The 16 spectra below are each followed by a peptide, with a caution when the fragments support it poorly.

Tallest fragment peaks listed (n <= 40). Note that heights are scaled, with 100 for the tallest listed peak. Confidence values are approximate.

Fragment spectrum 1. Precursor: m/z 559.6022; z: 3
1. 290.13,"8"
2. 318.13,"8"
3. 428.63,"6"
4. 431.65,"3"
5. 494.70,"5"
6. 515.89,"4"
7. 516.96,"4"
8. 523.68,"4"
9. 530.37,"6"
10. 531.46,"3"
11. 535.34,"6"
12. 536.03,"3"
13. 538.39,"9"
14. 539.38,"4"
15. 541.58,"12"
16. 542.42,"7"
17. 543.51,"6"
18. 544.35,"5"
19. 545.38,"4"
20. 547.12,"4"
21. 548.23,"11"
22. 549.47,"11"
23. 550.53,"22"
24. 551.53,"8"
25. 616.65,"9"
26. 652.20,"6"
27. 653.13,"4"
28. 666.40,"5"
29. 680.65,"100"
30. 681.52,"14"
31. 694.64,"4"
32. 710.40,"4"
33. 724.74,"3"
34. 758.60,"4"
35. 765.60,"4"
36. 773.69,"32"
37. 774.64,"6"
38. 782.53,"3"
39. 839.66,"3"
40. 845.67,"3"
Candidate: MWGAFQDM[+15.9949]PHLLSK
Estimated probability: 98%
Elemental formula: C76H113N19O20S2
Fragment annotation: 290.13 is a2 | 318.13 is b2 | 616.65 is y10++ | 680.65 is y12++ | 773.69 is y13++

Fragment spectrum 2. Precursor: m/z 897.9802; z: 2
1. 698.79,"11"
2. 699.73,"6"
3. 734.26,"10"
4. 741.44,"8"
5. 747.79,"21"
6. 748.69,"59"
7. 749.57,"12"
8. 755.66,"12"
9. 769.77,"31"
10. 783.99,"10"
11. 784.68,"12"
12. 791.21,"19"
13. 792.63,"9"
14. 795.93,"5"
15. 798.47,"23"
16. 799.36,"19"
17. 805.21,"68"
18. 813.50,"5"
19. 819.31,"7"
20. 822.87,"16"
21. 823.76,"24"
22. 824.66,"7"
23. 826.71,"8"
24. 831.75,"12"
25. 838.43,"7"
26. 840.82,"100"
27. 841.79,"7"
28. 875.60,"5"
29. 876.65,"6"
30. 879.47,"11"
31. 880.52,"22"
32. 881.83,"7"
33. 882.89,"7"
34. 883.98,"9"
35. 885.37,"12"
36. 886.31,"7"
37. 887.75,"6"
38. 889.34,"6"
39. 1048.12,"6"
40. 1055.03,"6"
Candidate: unidentified

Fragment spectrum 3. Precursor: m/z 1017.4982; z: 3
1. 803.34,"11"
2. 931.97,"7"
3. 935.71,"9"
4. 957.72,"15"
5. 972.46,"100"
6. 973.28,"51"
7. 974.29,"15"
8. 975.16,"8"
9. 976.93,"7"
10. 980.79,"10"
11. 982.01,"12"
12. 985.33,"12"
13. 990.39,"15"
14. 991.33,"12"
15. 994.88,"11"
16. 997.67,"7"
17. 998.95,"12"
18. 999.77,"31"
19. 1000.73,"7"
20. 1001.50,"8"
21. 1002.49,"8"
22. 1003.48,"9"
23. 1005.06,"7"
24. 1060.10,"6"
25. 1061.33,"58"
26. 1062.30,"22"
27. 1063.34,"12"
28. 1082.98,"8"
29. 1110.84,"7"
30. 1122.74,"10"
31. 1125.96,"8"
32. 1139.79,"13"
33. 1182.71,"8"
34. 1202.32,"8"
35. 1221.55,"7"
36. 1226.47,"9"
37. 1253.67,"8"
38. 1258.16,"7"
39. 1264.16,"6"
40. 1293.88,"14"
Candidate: no peptide assigned

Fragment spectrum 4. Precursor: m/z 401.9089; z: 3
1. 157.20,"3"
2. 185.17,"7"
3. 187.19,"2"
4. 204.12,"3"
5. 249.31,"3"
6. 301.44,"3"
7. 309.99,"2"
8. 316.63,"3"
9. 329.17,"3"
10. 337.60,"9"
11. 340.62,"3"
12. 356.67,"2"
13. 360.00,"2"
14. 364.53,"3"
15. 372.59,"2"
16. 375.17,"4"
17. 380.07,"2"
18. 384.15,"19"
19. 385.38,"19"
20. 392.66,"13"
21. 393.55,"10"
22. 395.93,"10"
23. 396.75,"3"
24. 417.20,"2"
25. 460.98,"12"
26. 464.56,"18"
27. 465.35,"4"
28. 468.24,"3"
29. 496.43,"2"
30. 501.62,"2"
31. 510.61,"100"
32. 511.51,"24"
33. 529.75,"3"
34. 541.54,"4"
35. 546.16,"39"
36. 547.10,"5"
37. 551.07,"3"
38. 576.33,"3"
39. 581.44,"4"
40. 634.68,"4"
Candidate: no reliable match

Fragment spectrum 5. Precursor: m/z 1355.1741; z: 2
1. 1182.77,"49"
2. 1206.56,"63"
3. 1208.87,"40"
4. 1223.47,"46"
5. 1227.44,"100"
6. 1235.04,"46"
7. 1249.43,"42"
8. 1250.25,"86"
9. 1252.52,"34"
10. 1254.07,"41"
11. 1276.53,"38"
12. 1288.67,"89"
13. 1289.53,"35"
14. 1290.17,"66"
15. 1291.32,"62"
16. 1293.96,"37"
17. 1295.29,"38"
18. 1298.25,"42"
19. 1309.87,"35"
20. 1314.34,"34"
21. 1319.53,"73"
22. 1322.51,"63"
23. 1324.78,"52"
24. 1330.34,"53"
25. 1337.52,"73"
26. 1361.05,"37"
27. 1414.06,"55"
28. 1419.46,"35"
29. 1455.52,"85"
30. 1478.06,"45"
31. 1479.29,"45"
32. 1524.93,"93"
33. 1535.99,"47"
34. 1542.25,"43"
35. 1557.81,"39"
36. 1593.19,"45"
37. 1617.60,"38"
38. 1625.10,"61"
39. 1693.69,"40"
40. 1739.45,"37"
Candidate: unassigned

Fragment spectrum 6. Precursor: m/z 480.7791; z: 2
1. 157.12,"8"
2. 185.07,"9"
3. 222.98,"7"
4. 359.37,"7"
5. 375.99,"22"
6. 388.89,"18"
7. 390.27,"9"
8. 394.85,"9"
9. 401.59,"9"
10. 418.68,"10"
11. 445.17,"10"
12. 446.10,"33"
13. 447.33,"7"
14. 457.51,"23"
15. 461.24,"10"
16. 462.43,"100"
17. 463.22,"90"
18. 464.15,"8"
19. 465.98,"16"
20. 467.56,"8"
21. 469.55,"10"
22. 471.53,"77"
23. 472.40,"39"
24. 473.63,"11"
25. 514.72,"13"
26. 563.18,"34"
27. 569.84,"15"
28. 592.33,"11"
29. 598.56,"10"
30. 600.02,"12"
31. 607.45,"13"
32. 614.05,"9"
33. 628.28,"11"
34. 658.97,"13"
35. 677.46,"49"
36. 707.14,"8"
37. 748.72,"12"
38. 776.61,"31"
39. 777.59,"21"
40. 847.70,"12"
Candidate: no reliable match

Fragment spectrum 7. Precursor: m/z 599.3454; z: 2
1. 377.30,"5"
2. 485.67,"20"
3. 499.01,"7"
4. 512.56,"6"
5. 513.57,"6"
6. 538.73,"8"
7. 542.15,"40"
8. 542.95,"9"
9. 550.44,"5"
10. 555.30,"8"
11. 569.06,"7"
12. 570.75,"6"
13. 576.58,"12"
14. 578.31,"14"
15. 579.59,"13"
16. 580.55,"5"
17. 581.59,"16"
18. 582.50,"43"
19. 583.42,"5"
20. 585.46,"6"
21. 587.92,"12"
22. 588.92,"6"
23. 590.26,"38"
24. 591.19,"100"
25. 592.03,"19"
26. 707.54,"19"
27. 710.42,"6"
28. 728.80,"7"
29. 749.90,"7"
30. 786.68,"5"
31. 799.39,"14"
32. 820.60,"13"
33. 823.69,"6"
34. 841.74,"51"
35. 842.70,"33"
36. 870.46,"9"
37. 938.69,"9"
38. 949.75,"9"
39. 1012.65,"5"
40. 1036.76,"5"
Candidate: unidentified

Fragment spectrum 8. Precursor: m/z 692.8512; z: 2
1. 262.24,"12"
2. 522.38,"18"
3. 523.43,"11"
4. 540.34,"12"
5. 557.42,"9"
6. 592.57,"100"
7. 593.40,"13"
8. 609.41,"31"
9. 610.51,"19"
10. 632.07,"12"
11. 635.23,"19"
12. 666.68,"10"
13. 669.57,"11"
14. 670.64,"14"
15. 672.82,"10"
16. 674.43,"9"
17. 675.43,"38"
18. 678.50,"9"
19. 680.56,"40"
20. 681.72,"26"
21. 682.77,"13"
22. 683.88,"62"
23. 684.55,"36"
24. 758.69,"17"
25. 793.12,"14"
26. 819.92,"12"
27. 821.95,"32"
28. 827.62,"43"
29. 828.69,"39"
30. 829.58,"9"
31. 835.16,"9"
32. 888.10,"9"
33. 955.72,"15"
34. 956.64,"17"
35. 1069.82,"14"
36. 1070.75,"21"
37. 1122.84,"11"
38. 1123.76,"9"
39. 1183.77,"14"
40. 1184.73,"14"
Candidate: none found

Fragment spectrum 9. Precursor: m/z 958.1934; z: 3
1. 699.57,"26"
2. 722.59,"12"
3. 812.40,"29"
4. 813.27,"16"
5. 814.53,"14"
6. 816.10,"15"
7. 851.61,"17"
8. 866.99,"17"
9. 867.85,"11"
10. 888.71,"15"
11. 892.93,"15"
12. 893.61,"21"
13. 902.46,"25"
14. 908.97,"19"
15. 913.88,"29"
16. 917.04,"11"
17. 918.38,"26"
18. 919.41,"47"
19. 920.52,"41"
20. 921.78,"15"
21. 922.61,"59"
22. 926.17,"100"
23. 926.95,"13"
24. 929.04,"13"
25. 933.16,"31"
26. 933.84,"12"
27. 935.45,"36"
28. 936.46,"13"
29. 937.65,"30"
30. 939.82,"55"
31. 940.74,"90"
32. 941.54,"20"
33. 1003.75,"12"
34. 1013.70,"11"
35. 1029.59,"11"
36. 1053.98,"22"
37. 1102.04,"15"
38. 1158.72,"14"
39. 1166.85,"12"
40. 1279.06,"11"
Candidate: none found

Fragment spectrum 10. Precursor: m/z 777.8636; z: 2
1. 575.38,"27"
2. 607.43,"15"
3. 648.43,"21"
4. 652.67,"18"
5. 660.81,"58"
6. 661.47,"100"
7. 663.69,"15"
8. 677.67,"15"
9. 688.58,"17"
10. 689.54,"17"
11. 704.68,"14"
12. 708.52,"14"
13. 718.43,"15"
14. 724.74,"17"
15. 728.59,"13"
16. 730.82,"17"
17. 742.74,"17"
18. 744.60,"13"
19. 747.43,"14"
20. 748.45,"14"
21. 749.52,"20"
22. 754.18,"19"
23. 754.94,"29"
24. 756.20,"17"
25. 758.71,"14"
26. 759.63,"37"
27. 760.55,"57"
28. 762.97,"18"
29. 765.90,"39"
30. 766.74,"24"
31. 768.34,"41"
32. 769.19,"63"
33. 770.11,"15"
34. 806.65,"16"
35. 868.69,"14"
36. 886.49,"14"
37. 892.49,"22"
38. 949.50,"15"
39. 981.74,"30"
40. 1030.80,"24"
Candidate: no reliable match

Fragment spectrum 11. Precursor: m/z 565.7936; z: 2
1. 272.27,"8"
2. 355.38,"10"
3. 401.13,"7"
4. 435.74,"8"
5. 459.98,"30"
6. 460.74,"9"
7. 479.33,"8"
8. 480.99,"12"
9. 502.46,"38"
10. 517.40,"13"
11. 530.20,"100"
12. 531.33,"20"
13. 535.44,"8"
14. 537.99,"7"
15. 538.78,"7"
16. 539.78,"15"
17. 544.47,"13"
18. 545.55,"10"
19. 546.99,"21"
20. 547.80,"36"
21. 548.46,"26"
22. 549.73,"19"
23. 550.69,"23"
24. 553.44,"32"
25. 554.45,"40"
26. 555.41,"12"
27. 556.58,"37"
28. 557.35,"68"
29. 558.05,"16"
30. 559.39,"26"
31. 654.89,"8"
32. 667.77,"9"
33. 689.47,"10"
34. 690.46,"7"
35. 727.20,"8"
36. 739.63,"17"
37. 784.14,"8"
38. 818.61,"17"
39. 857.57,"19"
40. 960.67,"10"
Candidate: AVAAQDTAVER
Estimated probability: 25%
Fragment annotation: 480.99 is y9++ | 530.20 is y10++ | 556.58 is precursor-H2O++ | 818.61 is y7 | 960.67 is y9

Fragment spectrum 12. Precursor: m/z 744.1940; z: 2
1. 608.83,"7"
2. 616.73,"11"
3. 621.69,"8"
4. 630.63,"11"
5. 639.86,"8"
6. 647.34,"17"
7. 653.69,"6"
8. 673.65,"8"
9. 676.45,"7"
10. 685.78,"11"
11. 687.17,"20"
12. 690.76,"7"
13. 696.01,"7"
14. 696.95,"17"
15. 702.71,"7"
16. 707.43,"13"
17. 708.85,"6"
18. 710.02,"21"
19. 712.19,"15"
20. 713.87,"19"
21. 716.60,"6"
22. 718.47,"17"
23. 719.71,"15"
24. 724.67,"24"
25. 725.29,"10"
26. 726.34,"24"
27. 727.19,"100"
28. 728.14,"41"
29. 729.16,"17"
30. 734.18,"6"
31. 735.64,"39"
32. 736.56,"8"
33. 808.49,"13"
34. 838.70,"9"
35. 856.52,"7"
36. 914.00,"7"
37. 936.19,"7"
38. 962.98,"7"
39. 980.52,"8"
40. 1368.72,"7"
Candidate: no reliable match

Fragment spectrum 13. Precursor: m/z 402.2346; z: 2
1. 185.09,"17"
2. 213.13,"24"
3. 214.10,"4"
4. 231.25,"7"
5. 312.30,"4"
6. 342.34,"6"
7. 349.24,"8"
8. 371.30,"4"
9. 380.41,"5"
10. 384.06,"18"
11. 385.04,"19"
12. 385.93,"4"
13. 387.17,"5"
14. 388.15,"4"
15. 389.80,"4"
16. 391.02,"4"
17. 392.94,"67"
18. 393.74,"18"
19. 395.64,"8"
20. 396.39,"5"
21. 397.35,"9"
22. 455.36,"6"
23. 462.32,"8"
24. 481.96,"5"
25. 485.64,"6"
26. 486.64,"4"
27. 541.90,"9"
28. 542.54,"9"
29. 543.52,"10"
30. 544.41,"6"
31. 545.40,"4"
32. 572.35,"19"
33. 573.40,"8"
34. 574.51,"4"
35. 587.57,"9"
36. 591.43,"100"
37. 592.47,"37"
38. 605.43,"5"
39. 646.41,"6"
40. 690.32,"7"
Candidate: IVELSSR
Estimated probability: 80%
Fragment annotation: 185.09 is a2 | 213.13 is b2 | 342.34 is b3 | 349.24 is y3 | 392.94 is precursor-H2O++ | 455.36 is b4 | 462.32 is y4 | 542.54 is b5 | 591.43 is y5 | 592.47 is y5 M+1 | 690.32 is y6

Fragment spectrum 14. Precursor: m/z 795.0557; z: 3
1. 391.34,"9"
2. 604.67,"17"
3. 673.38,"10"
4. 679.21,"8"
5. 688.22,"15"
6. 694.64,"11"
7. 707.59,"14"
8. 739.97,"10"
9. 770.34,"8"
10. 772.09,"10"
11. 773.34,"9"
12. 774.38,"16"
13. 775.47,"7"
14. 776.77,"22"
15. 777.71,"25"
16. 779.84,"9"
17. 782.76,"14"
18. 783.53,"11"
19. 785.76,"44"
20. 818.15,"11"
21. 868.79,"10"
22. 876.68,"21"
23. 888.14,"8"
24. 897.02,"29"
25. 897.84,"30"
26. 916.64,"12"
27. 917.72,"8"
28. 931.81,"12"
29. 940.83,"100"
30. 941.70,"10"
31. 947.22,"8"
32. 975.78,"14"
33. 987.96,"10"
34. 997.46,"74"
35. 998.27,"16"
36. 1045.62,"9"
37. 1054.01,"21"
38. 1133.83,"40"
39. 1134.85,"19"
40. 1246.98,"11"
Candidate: YNIISGTSM[+15.9949]SC[+57.0215]PHVTGALAM[+15.9949]LK
Estimated probability: 75%
Fragment annotation: 391.34 is b3 | 773.34 is b14-H2O++ | 774.38 is y14++ | 782.76 is b14++ | 818.15 is y15++ | 868.79 is y16++ | 888.14 is b17-H2O++ or y17-H2O++ | 897.02 is b17++ or y17++ | 940.83 is y18++ | 997.46 is y19++

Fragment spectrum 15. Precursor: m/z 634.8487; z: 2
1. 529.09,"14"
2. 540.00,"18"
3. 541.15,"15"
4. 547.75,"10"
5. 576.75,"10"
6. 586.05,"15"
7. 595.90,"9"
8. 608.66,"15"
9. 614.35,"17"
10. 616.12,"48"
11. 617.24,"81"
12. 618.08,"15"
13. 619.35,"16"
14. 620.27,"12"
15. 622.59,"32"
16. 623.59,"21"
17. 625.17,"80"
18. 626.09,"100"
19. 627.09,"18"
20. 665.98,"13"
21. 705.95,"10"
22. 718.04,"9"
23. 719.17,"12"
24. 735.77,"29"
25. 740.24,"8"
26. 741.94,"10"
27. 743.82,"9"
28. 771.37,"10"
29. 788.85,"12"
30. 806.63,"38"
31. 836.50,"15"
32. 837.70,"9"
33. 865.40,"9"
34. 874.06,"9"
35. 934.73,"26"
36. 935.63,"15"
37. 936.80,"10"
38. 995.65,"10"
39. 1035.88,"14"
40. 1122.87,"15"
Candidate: IFATYPTATVGK
Estimated probability: 45%
Could also be: LRYTRM[+15.9949]VTGR (30%)
More than one sequence is compatible with the scan.
Fragment annotation (top candidate): 626.09 is precursor-H2O++ | 836.50 is y8 | 837.70 is y8 M+1 | 865.40 is b8

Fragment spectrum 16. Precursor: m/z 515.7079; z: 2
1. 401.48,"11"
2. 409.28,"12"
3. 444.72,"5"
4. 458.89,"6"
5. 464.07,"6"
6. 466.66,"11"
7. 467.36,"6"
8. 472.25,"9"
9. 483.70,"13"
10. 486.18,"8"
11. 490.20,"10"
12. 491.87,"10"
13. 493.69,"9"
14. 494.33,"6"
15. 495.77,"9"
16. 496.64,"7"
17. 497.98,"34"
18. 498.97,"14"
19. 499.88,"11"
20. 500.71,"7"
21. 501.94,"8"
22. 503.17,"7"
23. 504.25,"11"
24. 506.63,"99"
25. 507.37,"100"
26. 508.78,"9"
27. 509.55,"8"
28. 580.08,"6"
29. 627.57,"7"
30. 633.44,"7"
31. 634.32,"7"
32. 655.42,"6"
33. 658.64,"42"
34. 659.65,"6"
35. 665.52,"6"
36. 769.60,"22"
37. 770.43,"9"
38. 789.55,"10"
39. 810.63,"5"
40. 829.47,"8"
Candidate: NM[+15.9949]NMDAYR
Estimated probability: 60%
Fragment annotation: 409.28 is y3 | 458.89 is y7++ | 490.20 is b4-NH3 | 506.63 is precursor-H2O++ | 655.42 is y5 | 769.60 is y6 | 770.43 is y6 M+1

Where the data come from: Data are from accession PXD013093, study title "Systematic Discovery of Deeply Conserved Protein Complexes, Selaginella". The sample was taken from Selaginella moellendorffii. Proteins were cut into peptides with trypsin. Source instrument: Orbitrap Fusion Lumos. Fragments were measured at unit resolution, so match them within 0.5 m/z.